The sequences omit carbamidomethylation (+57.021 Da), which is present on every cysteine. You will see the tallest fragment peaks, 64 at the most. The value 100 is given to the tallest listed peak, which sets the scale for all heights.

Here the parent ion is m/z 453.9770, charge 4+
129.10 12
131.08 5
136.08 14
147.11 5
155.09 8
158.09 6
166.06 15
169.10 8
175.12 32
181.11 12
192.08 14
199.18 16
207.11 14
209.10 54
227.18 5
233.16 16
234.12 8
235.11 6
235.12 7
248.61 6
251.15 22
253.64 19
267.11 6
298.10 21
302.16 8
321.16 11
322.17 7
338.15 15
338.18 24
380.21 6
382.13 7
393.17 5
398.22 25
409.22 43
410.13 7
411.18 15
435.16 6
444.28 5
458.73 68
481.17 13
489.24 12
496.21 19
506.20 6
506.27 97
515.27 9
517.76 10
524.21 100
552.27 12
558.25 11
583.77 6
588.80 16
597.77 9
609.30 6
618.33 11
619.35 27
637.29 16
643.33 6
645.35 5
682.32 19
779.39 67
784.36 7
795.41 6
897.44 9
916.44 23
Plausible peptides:
1) AHEDAIFLHCLPAYR (0.99)
Formula: C82H121N23O22S; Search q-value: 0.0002; Protein match: Ornithine carbamoyltransferase (Cthe_1869, A3DGL1); Order not shown by the fragments: A1-H2, D4-A5
Assigned peaks: y(1)+ (175.12), y(2)+ (338.18), y(3)+ (409.22), y(4)+ (506.27), y(4)++ (253.64), y(5)+ (619.35), y(6)+ (779.39), y(7)+ (916.44), y(7)++ (458.73), y(8)++ (515.27), y(9)++ (588.80), b(2)+ (209.10), b(3)+ (338.15), b(5)+ (524.21), b(6)+ (637.29), b(7)+ (784.36), b(8)+ (897.44), b(9)++ (517.76), b(10)++ (597.77), y(1)-NH3+ (158.09), y(2)-NH3+ (321.16), y(4)-NH3+ (489.24), b(4)-H2O+ (435.16), b(5)-H2O+ (506.20), a(2)+ (181.11), a(5)+ (496.21), a(6)+ (609.30), int PA (169.10), int AY-CO (207.11), int AY (235.11), int LH (251.15), int HE (267.11), int HC (298.10), int HED (382.13), int FLH (398.22), int LHC (411.18), int FLHC (558.25), imm. Y (136.08)

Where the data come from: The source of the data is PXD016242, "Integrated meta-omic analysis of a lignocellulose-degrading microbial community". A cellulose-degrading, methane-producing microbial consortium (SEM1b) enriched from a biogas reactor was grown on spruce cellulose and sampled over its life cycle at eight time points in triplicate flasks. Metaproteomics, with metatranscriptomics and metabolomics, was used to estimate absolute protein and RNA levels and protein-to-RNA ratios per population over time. The sample: organism: SEM1b microbial consortium (Ruminiclostridium thermocellum, Coprothermobacter proteolyticus, Methanothermobacter thermautotrophicus and others); material: cells from culture; medium: spruce cellulose medium; time: 18 h. The peptides come from proteins digested with trypsin. Tandem mass spectra were obtained on Q Exactive by means of HCD fragmentation.